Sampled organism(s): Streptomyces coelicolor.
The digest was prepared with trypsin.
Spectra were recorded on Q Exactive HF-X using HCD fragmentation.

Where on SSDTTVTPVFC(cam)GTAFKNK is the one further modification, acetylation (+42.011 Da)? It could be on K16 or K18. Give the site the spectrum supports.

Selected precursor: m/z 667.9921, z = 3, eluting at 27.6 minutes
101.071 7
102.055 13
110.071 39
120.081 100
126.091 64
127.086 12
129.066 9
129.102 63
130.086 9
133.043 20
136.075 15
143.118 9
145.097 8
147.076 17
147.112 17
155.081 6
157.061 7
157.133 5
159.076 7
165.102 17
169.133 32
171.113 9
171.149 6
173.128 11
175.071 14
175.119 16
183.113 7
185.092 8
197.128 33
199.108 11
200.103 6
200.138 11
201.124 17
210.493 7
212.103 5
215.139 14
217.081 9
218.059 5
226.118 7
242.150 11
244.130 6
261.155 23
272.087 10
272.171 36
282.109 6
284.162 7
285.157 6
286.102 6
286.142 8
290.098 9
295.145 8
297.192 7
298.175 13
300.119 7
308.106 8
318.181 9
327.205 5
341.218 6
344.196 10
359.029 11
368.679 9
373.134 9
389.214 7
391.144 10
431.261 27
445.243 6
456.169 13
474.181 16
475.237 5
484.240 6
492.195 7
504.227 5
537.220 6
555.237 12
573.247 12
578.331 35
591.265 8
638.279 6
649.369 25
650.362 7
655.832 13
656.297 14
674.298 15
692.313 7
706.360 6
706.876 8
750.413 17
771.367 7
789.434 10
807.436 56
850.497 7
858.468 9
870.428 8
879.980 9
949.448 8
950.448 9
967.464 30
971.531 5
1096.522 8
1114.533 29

Modification site K16, peptide SSDTTVTPVFC(cam)GTAFK(ac)NK. Putting the modification on K16 matches y(1) at 147.112 and y(2) at 261.155; putting it on K18 does not.

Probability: 99%
Fragment annotation: 120.08 = imm. F | 126.09 = imm. K(ac)-NH3 | 129.10 = y(1)-H2O | 130.09 = y(1)-NH3 | 133.04 = imm. C(cam) | 143.12 = imm. K(ac) | 147.08 = a(2) | 147.11 = y(1) | 157.06 = b(2)-H2O | 159.08 = int(GT) | 169.13 = int(PV-CO) | 171.11 = int(TP-CO) | 173.13 = int(TV-CO) | 175.07 = b(2) | 183.11 = int(TV-H2O) | 197.13 = int(PV) | 199.11 = int(TP) | 201.12 = int(TV) | 217.08 = int(DT) | 218.06 = int(C(cam)G) | 244.13 = y(2)-NH3 | 261.16 = y(2) | 272.09 = b(3)-H2O | 285.16 = int(K(ac)N) | 290.10 = b(3) | 298.18 = int(VTP) | 308.11 = int(FC(cam)) | 318.18 = int(FK(ac)) | 344.20 = int(PVF) | 373.13 = b(4)-H2O | 391.14 = b(4) | 431.26 = y(3) | 445.24 = int(TPVF) | 474.18 = b(5)-H2O | 475.24 = y(8)-H2O(2+) | 484.24 = y(8)(2+) | 492.20 = b(5) | 504.23 = int(PVFC(cam)) | 573.25 = b(6)-H2O | 578.33 = y(4) | 591.27 = b(6) | 649.37 = y(5) | 655.83 = y(11)(2+) | 674.30 = b(7)-H2O | 692.31 = b(7) | 706.36 = y(12)(2+) | 750.41 = y(6) | 789.43 = y(7)-H2O | 807.44 = y(7) | 870.43 = b(9)-H2O | 949.45 = y(8)-H2O | 950.45 = y(8)-NH3 | 967.46 = y(8) | 1096.52 = y(9)-H2O | 1114.53 = y(9)